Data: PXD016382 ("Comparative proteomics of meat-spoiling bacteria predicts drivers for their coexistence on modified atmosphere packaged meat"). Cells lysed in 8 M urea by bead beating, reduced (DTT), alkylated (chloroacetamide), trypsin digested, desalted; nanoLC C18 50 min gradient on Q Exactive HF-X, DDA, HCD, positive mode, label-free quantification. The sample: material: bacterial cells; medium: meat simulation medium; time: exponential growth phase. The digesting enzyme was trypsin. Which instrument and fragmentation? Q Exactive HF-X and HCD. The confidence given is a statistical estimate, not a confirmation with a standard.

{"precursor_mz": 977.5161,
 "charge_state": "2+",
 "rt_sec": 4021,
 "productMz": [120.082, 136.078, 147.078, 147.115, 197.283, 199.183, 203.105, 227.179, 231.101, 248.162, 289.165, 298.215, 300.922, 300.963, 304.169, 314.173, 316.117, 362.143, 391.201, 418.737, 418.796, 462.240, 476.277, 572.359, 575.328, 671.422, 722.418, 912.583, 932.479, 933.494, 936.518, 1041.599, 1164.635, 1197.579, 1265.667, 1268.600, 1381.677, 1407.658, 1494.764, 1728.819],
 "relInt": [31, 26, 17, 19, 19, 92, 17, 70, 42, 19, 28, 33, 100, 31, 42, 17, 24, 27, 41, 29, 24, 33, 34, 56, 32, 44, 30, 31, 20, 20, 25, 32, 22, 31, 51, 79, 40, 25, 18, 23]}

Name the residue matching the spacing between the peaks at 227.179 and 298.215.
The peaks are 71.036 apart, matching alanine (A) with residue mass 71.037.

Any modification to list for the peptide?
No, none to report.

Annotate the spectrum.
y1	147.115
y2	248.162
y4	476.277
y6	722.418
y8	936.518
y10	1164.635
y11	1265.667
b2	227.179
b3	298.215
a2	199.183
internal IAE	314.173
internal AED	316.117
imm F	120.082

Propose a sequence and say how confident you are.
LIAEDFTDLDVFVLDTK
Match confidence: very strong
Alternative assignments: -
Probable second peptide in the scan: NYLALIASTDMQEFLAR, charge 2, m/z 978.52; its peaks: b3 391.201, b4 462.240, b5 575.328, y10 1197.579